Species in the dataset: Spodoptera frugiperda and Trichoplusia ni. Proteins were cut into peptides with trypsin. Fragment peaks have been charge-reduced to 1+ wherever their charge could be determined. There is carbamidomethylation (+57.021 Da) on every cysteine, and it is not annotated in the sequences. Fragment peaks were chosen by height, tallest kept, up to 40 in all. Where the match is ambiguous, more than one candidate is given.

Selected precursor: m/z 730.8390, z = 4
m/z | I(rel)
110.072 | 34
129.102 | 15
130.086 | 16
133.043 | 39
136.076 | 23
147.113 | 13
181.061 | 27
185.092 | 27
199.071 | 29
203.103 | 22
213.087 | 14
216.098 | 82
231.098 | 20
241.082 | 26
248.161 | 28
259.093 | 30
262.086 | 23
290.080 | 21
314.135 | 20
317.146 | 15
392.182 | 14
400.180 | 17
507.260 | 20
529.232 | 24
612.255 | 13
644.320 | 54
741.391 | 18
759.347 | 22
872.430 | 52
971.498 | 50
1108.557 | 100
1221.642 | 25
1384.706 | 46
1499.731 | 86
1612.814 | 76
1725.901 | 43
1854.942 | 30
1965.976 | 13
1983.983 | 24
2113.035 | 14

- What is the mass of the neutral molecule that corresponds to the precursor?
  Computed: 2919.327 Da. Method: (m/z − 1.00728) × 4.

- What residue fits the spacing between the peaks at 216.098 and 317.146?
  The gap comes to 101.048. The residue that fits is threonine (T), residue mass 101.048.

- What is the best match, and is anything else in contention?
  SQTTETCEEELIDYLHVLDHCVTK - secure, 99%

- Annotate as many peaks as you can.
  1108.557 = y(9), 1499.731 = y(12), 216.098 = b(2), 1612.814 = y(13), 644.320 = y(5), 872.430 = y(7), 971.498 = y(8), 1384.706 = y(11), 1725.901 = y(14), 133.043 = imm(C(cam)), 110.072 = imm(H), 259.093 = EE internal, 1854.942 = y(15), 199.071 = b(2)-NH3, 248.161 = y(2), 185.092 = TT-H2O internal, 241.082 = EE-H2O internal, 1221.642 = y(10), 1983.983 = y(16), 136.076 = imm(Y), 262.086 = TC internal, 759.347 = y(6), 203.103 = TT internal, 290.080 = CE internal, 507.260 = y(4), 231.098 = TE internal, 400.180 = b(4)-H2O, 130.086 = y(1)-NH3, 129.102 = y(1)-H2O, 317.146 = b(3), 392.182 = IDY internal, 2113.035 = y(17), 213.087 = TE-H2O internal, 1965.976 = y(16)-H2O, 147.113 = y(1)